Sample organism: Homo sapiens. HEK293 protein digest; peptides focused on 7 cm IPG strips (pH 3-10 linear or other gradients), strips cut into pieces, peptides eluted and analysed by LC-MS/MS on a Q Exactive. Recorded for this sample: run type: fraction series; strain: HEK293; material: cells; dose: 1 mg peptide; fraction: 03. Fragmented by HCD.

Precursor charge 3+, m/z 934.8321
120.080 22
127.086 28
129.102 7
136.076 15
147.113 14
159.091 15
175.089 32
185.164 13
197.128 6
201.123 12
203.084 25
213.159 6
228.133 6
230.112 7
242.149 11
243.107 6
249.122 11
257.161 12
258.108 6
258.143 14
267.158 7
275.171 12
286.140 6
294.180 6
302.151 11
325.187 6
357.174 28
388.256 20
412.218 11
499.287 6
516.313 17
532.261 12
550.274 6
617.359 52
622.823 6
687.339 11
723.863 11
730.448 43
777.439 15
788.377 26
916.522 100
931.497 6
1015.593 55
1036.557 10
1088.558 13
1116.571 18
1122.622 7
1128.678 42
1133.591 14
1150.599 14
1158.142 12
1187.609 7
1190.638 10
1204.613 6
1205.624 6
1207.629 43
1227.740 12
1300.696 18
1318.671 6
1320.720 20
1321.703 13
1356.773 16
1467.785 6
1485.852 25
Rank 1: AMN[+0.9840]GLAGPLHGLANQEVLVWLTQLQK
Est. probability: 99%
PTMs: deamidation on N3
Error: -5.5 ppm
Species: Homo sapiens
Stretches of unproven order: A1-M2, N3-L5, G7-L12
Labelled peaks: 147.113 (y1), 275.171 (y2), 388.256 (y3), 516.313 (y4), 617.359 (y5), 730.448 (y6), 916.522 (y7), 1015.593 (y8), 1128.678 (y9), 1227.740 (y10), 1356.773 (y11), 1122.622 (y20(2+)), 1158.142 (y21(2+)), 1300.696 (y24(2+)), 203.084 (b2), 1133.591 (b12), 1204.613 (b13), 1318.671 (b14), 723.863 (b15(2+)), 788.377 (b16(2+)), 129.102 (y1-18), 257.161 (y2-18), 258.143 (y2-17), 499.287 (y4-17), 175.089 (a2), 185.164 (int(VL-28)), 213.159 (int(VL)), 230.112 (int(TQ)), 242.149 (int(QL)), 243.107 (int(NQ)), 258.108 (int(QE)), 286.140 (int(N[+0.9840]GL)), 357.174 (int(QEV)), 159.091 (immonium W), 1205.624 (b13 isotope)